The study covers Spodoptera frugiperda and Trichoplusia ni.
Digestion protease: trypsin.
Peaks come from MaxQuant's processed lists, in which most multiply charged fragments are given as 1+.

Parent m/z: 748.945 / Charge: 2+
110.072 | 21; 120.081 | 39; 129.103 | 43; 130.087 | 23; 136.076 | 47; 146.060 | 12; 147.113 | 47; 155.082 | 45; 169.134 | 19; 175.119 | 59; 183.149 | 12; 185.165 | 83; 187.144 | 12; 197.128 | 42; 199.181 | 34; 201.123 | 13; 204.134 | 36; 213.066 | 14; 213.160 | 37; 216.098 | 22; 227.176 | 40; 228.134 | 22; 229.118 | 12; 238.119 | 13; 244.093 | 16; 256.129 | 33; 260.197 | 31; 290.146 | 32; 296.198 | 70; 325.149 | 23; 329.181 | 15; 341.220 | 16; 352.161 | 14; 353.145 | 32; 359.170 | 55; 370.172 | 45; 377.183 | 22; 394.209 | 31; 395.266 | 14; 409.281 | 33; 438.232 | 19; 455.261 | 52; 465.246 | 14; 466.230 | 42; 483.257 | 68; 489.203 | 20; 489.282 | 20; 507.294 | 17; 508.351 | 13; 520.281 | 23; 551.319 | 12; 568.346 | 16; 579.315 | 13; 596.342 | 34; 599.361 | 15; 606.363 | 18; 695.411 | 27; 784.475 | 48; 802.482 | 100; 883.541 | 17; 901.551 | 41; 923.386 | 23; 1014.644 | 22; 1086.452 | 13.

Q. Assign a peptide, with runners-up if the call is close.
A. PGTNLIVPVVLW(kyn)GK (prob. 90%)

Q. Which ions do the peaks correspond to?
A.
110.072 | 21 [?]; 120.081 | 39 [?]; 129.103 | 43 [y1-H2O]; 130.087 | 23 [y1-NH3]; 136.076 | 47 [?]; 146.060 | 12 [?]; 147.113 | 47 [y1]; 155.082 | 45 [b2]; 169.134 | 19 [?]; 175.119 | 59 [?]; 183.149 | 12 [?]; 185.165 | 83 [?]; 187.144 | 12 [?]; 197.128 | 42 [?]; 199.181 | 34 [?]; 201.123 | 13 [?]; 204.134 | 36 [y2]; 213.066 | 14 [?]; 213.160 | 37 [?]; 216.098 | 22 [?]; 227.176 | 40 [?]; 228.134 | 22 [a3]; 229.118 | 12 [?]; 238.119 | 13 [b3-H2O]; 244.093 | 16 [?]; 256.129 | 33 [b3]; 260.197 | 31 [?]; 290.146 | 32 [?]; 296.198 | 70 [internal VPV]; 325.149 | 23 [?]; 329.181 | 15 [internal TNL]; 341.220 | 16 [internal NLI]; 352.161 | 14 [b4-H2O]; 353.145 | 32 [b4-NH3]; 359.170 | 55 [?]; 370.172 | 45 [b4]; 377.183 | 22 [y3-NH3]; 394.209 | 31 [y3]; 395.266 | 14 [internal VPVV]; 409.281 | 33 [internal IVPV]; 438.232 | 19 [?]; 455.261 | 52 [a5]; 465.246 | 14 [b5-H2O]; 466.230 | 42 [b5-NH3]; 483.257 | 68 [b5]; 489.203 | 20 [?]; 489.282 | 20 [y4-H2O]; 507.294 | 17 [y4]; 508.351 | 13 [?]; 520.281 | 23 [?]; 551.319 | 12 [?]; 568.346 | 16 [a6]; 579.315 | 13 [b6-NH3]; 596.342 | 34 [b6]; 599.361 | 15 [?]; 606.363 | 18 [y5]; 695.411 | 27 [b7]; 784.475 | 48 [?]; 802.482 | 100 [y7]; 883.541 | 17 [?]; 901.551 | 41 [y8]; 923.386 | 23 [?]; 1014.644 | 22 [y9]; 1086.452 | 13 [?].

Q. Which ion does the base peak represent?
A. m/z 802.482: y7, the last 7 residues (PVVLWGK), charge 1+.

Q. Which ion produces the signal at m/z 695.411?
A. The signal at m/z 695.411 corresponds to b7, namely the first 7 residues (PGTNLIV), charge 1+.

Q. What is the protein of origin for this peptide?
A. WD repeat-containing protein 7 isoform X1 (LOC118279672, A0A9R0E4A9, Spodoptera frugiperda), residues 2 to 15 (other genes whose proteins hold it: 4).